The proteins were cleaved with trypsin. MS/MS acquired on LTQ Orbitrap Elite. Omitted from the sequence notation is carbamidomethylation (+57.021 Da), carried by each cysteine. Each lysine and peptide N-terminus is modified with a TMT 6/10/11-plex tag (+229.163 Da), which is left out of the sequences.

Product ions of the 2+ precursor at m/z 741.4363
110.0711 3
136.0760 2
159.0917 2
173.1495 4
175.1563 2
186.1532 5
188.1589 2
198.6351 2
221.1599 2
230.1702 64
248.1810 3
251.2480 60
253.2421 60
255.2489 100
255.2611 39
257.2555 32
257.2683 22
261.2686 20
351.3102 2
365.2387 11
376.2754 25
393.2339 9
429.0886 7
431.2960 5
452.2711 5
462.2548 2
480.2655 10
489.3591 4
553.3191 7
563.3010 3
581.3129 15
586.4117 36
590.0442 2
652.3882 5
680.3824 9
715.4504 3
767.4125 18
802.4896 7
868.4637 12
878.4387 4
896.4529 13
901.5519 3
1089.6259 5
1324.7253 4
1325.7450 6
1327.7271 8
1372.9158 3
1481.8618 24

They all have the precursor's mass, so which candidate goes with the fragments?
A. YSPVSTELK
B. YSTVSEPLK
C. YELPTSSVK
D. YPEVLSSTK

B, sequence YSTVSEPLK. A count of matched b and y ions gives 5 for A, 13 for B, 3 for C and 3 for D.

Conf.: confident
Interpreted peaks: 136.0760 Y immonium; 230.1702 tag ion; 365.2387 a1; 376.2754 y1; 393.2339 b1; 452.2711 a2; 462.2548 b2-18; 480.2655 b2; 489.3591 y2; 553.3191 a3; 563.3010 b3-18; 581.3129 b3; 586.4117 y3; 652.3882 a4; 680.3824 b4; 715.4504 y4; 767.4125 b5; 802.4896 y5; 868.4637 a6; 878.4387 b6-18; 896.4529 b6; 901.5519 y6; 1089.6259 y8; 1481.8618 prec